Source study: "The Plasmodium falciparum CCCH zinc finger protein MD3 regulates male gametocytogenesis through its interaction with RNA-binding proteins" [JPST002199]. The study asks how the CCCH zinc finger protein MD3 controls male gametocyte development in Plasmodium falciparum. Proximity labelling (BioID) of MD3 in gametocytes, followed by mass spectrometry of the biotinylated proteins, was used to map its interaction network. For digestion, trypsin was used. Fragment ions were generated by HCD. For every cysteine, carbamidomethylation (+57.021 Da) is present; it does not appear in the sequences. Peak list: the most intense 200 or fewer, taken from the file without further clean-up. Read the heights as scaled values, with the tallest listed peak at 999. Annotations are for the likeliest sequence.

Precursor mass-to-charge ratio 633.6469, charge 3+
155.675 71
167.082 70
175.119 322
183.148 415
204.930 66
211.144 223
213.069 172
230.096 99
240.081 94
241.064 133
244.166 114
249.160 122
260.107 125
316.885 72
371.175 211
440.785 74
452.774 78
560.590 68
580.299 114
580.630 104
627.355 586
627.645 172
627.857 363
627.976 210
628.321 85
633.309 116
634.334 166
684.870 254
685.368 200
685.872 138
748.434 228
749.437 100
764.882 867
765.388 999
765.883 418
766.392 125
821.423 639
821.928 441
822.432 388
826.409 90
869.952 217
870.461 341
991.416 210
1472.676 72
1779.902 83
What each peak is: 175.119 (y1) | 183.148 (int. PI-CO) | 211.144 (int. PI) | 230.096 (a2) | 240.081 (b2-H2O) | 371.175 (b3) | 452.774 (y7(2+)) | 580.299 (y14(3+)) | 580.630 (y14(3+)+i) | 627.355 (y10(2+)) | 627.645 (prec-H2O(3+)) | 627.857 (y10(2+)+i) | 627.976 (prec-H2O(3+)+i) | 684.870 (y11(2+)) | 685.368 (y11(2+)+i) | 685.872 (y11(2+)+2i) | 748.434 (y6) | 749.437 (y6+i) | 764.882 (y12(2+)) | 765.388 (y12(2+)+i) | 765.883 (y12(2+)+2i) | 821.423 (y13(2+)) | 821.928 (y13(2+)+i) | 822.432 (y13(2+)+2i) | 869.952 (y14(2+)) | 870.461 (y14(2+)+i)
Proposed peptide: CPICDSYVRPYTLVR, probability 99%
Modifications: only the fixed ones
Formula: C83H131N23O24S2
Backbone bonds with an ion: 8 of 14
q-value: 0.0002